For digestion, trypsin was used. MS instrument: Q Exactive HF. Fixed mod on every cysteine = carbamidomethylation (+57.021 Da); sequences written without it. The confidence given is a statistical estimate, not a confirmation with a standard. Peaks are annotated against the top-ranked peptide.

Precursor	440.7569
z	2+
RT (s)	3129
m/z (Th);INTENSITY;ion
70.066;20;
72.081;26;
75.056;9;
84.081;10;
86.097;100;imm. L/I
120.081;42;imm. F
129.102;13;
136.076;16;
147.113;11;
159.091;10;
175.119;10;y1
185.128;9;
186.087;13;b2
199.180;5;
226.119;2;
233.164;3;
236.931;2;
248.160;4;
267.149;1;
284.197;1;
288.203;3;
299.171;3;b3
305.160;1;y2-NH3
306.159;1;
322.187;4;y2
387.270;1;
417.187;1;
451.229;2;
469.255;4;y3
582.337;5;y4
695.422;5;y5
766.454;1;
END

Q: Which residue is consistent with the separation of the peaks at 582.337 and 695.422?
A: The observed gap, 113.085, agrees with the residue mass of leucine or isoleucine (L/I), 113.084.

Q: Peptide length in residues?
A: A total of 7 residues.

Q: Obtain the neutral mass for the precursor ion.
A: The neutral mass is 879.499 Da, from (m/z − 1.00728) × 2.

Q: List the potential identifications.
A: GQLLFFR - secure, 98%

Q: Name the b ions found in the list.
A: b2 and b3.